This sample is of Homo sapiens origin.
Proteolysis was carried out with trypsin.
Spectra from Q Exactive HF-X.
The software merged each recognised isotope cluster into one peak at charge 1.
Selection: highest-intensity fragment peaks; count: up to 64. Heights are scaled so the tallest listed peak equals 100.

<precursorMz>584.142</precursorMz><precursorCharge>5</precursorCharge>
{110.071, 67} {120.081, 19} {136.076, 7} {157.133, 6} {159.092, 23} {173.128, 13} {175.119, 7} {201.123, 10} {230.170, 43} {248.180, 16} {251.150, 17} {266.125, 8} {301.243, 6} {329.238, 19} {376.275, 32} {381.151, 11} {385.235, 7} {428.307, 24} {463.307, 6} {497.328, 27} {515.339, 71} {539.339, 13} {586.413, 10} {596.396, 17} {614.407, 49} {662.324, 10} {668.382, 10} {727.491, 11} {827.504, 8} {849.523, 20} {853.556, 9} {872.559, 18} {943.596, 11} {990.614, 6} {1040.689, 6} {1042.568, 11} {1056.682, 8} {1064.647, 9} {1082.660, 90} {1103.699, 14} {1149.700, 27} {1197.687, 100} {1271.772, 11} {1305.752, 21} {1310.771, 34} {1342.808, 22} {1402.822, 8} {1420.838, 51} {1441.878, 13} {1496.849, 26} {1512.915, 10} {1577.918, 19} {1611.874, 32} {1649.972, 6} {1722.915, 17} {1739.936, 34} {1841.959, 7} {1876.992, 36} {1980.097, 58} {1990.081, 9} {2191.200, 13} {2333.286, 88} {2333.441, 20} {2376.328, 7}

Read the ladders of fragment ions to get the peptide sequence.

The precursor appears at m/z 584.142 with charge 5+; its neutral mass is 2915.674 Da.

y series, C-terminal residue first, counted from water plus a proton (19.018):
y1 376.275: +357.257 = K(+229.16)
y2 539.339: +163.064 = Y
y3 668.382: +129.043 = E
y5 1082.660: +414.278 = a gap (could be G + K(+229.16), in either order)
y6 1197.687: +115.027 = perhaps D
y7 1310.771: +113.084 = L/I
y8 1496.849: +186.078 = W
y9 1611.874: +115.025 = D
y10 1739.936: +128.062 = Q
y11 1876.992: +137.056 = H
y12 1990.081: +113.089 = L/I
From the last y ion to the intact peptide (MH+): 926.60 = a gap (residues unknown)

With a proton (1.007) as the starting point, the b ladder from the N-terminus reads:
b1 329.238: +328.231 = V with the terminal +229.16
b2 428.307: +99.069 = V
b3 515.339: +87.032 = S
b4 614.407: +99.068 = V
b5 727.491: +113.084 = L/I
b ion 1040.689: +313.198 = a gap (residues unknown)
b ion 1420.838: +380.149 = a gap (residues unknown)

The complement of y 1990.081 lies 200.12 from b 727.491: a gap (could be L/I + S, or T + V, in either order)

Putting the steps together: (tmt)-VVSVL[200.12]LHQDWL[115.027][414.278]EYK(tmt). This is not a full sequence. Mass does not tell L from I, so L stands for either.

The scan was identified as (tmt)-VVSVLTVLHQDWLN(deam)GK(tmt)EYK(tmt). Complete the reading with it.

Gap 200.12 -> TV (200.116)
Gap 115.027 -> N(deam) (115.027)
Gap 414.278 -> GK(tmt) (414.279)
The whole peptide comes to 2915.673 Da, against 2915.674 measured.

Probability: 99%
Fragment matches:
376.275 y1
539.339 y2
668.382 y3
1082.660 y5
1197.687 y6
1310.771 y7
1496.849 y8
1611.874 y9
1739.936 y10
1876.992 y11
1990.081 y12
329.238 b1
428.307 b2
515.339 b3
614.407 b4
727.491 b5
1040.689 b8
1420.838 b11
1064.647 y5-H2O
1722.915 y10-NH3
497.328 b3-H2O
596.396 b4-H2O
1402.822 b11-H2O
301.243 a1
586.413 a4
173.128 int. TV-CO
201.123 int. TV
251.150 int. LH
266.125 int. HQ
381.151 int. HQD
110.071 Imm-H
136.076 Imm-Y
159.092 Imm-W
230.170 whole tag